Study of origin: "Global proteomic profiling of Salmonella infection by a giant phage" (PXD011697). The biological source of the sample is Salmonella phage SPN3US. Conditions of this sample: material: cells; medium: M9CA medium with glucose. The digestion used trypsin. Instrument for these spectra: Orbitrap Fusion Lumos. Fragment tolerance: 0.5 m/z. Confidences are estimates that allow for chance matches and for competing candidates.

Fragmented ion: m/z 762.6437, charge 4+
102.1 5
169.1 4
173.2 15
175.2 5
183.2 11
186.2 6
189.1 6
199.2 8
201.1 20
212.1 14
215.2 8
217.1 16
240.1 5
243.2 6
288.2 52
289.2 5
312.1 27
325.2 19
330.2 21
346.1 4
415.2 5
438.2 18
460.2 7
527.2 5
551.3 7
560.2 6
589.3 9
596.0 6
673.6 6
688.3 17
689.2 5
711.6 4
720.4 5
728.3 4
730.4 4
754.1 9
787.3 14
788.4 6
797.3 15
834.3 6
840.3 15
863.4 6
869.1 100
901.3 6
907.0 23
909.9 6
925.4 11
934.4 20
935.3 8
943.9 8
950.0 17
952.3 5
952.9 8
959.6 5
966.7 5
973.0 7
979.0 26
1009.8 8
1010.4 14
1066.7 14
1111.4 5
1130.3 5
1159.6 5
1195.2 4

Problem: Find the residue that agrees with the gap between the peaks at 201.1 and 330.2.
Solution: For a gap of 129.1, the match is glutamate (E), with residue mass 129.0.

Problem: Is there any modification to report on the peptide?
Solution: Yes. Modification(s): carbamidomethylation on K18.

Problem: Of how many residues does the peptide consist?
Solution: It contains 26 residues.

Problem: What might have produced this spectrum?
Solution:
1. ISELSEEQIDTLRDEVAK(+57.02)FVVEGDLR (90%)

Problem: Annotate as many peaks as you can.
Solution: 173.2 (a2), 175.2 (y1), 183.2 (b2-H2O), 201.1 (b2), 288.2 (y2), 312.1 (b3-H2O), 330.2 (b3), 415.2 (a4), 460.2 (y4), 589.3 (y5), 688.3 (y6), 689.2 (y6 iso1), 754.1 (y19 3+), 787.3 (y7), 788.4 (b7), 797.3 (y20 3+), 840.3 (y21 3+), 869.1 (y22 3+), 907.0 (y23 3+), 934.4 (y8), 935.3 (y8 iso1), 950.0 (y24 3+), 979.0 (y25 3+), 1010.4 (y17 2+), 1066.7 (y18 2+), 1195.2 (y20 2+)

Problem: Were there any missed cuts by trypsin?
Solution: Missed after R13; count 1.

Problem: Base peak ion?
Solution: The peak at m/z 869.1 belongs to y22 3+, i.e. the last 22 residues (SEEQIDTLRDEVAKFVVEGDLR), charge 3+.

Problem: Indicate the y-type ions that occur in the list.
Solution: y1, y2, y4, y5, y6, y7, y8, y17, y18, y19, y20, y21, y22, y23, y24 and y25.